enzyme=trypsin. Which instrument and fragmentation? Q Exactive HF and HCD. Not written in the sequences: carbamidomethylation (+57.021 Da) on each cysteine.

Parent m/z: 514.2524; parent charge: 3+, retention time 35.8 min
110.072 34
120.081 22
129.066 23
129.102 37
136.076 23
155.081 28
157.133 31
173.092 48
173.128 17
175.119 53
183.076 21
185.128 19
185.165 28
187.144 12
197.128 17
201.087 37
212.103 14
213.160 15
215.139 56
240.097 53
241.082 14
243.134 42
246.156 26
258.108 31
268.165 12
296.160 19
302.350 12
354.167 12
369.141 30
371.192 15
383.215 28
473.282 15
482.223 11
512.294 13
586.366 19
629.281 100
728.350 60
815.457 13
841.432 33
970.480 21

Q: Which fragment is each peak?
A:
175.119 → y1 +R
246.156 → y2 +A
383.215 → y3 +H
629.281 → y5 +DM
728.350 → y6 +V
841.432 → y7 +L
970.480 → y8 +E
201.087 → b2 +EA
183.076 → b2-H2O
296.160 → b3-H2O
173.092 → a2
157.133 → internal-AL-CO
185.128 → internal-AL
185.165 → internal-LV-CO
213.160 → internal-LV
215.139 → internal-LE-CO
240.097 → internal-EQ-H2O
243.134 → internal-LE
258.108 → internal-EQ
371.192 → internal-LEQ
110.072 → imm(H)

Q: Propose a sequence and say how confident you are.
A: EALEQELVDMHAR
Est. probability: 99%
Alternative assignments: none close

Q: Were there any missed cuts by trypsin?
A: No.

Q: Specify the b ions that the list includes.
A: b2.

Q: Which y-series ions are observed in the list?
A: y1, y2, y3, y5, y6, y7 and y8.

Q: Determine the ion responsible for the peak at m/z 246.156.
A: Peak m/z 246.156 -> y2: the last 2 residues (AR), charge 1+.